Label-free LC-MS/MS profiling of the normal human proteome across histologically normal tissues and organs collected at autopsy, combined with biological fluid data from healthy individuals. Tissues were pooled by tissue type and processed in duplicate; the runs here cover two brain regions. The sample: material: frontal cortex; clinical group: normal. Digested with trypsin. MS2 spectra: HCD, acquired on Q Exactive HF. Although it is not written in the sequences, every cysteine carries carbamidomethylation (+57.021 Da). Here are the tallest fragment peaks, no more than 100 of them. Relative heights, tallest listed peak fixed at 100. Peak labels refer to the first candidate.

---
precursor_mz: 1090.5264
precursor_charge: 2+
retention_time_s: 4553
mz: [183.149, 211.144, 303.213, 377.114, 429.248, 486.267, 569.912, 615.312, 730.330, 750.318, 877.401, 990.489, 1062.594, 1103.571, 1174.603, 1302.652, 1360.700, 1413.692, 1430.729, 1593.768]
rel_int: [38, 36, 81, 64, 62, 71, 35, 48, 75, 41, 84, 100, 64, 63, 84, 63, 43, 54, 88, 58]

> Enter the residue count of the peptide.
The peptide has 19 residues.

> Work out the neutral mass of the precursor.
Using (m/z − 1.00728) × 2, the mass is 2179.038 Da.

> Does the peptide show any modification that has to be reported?
No modifications to list.

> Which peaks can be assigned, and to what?
m/z 429.248: y4
m/z 486.267: y5 +G
m/z 615.312: y6 +E
m/z 730.330: y7 +D
m/z 877.401: y8 +F
m/z 990.489: y9 +L
m/z 1103.571: y10 +L
m/z 1174.603: y11 +A
m/z 1302.652: y12 +Q
m/z 1430.729: y13 +Q
m/z 1593.768: y14 +Y
m/z 377.114: b3 +TCD
m/z 750.318: b6 +PLY
m/z 1413.692: y13-NH3
m/z 183.149: internal PL-CO
m/z 211.144: internal PL

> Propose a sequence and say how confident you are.
TCDPLYQQALLFDEGPQGK
Certainty: 90%

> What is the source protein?
Regulating synaptic membrane exocytosis protein 3 (RIMS3, Q9UJD0), residues 217 to 235.